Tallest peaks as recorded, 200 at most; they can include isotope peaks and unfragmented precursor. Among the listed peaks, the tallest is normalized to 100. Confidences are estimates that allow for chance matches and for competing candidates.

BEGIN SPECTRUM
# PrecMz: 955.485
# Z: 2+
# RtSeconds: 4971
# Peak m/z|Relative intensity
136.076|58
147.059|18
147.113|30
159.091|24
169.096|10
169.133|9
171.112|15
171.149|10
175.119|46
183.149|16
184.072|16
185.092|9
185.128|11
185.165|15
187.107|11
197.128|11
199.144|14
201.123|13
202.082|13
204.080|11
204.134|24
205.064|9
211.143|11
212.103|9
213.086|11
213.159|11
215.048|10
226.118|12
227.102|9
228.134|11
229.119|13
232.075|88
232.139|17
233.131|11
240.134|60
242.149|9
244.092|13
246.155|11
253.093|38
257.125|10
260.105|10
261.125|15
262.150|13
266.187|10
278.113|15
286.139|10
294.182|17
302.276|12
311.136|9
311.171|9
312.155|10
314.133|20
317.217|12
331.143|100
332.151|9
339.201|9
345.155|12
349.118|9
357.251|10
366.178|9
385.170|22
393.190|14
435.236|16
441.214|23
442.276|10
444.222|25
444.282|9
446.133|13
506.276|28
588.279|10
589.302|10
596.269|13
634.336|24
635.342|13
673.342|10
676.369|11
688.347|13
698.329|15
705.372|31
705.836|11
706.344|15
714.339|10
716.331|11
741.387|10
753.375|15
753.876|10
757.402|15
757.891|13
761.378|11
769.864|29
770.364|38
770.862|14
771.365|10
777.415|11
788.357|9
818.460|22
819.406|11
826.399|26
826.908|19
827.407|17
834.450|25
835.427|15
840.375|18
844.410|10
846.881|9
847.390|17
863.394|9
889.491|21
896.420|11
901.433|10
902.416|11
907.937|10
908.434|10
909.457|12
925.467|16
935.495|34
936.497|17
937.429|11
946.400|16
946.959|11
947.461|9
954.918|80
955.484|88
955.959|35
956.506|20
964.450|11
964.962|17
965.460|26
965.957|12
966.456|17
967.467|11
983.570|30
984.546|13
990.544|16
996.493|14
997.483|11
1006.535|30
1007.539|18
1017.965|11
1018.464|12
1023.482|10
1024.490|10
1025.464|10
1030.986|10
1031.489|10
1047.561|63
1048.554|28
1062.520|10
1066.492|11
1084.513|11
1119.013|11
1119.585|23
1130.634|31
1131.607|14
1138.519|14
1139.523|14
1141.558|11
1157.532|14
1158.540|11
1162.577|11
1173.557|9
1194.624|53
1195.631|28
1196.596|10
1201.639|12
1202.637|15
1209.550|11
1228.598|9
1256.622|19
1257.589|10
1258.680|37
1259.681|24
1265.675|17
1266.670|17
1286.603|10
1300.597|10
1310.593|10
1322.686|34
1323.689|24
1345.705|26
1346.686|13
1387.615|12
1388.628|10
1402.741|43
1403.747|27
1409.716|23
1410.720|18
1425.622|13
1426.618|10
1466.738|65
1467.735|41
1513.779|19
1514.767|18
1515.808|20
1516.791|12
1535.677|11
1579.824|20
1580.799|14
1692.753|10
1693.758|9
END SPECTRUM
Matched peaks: 175.12 -> y(1) | 246.16 -> y(2) | 393.19 -> y(3) | 506.28 -> y(4) | 634.34 -> y(5) | 705.37 -> y(6) | 818.46 -> y(7) | 889.49 -> y(8) | 990.54 -> y(9) | 1047.56 -> y(10) | 1194.62 -> y(11) | 1265.68 -> y(12) | 1322.69 -> y(13) | 1409.72 -> y(14) | 1466.74 -> y(15) | 1579.82 -> y(16) | 232.08 -> b(2) | 331.14 -> b(3) | 444.22 -> b(4) | 588.28 -> b(6) | 716.33 -> b(8) | 442.28 -> y(4)-CH4SO | 688.35 -> y(6)-NH3 | 1130.63 -> y(11)-CH4SO | 589.30 -> y(11)-NH3^2+ | 1402.74 -> y(15)-CH4SO | 698.33 -> b(8)-H2O | 902.42 -> b(10)-H2O | 204.08 -> a(2) | 946.96 -> parent-NH3^2+ | 955.48 -> parent^2+ | 184.07 -> int(GSG-H2O) | 202.08 -> int(GSG) | 635.34 -> y(5) isotope | 947.46 -> parent-NH3^2+ isotope | 1195.63 -> y(11) isotope | 1266.67 -> y(12) isotope | 1323.69 -> y(13) isotope | 1403.75 -> y(15)-CH4SO isotope | 1410.72 -> y(14) isotope | 1467.74 -> y(15) isotope
Likeliest peptide: AC[Carbamidomethyl]VLGSGAFGTALAQLM[Oxidation]AR
Confidence: 99%
Calculated mass: 1908.9550 Da; Intensity explained: 33%; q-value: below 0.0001; Neutral mass: 1908.955 Da; Order not fixed by the main ion series: A1-C2

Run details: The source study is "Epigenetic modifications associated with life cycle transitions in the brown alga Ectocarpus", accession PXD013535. Material from Ectocarpus siliculosus was analysed. Experimental condition: strain: Ec32; material: histones from isolated nuclei; extract: acid-extracted histones, SDS-PAGE gel band, protease digest. Digested with trypsin. Measured on Q Exactive HF-X (HCD).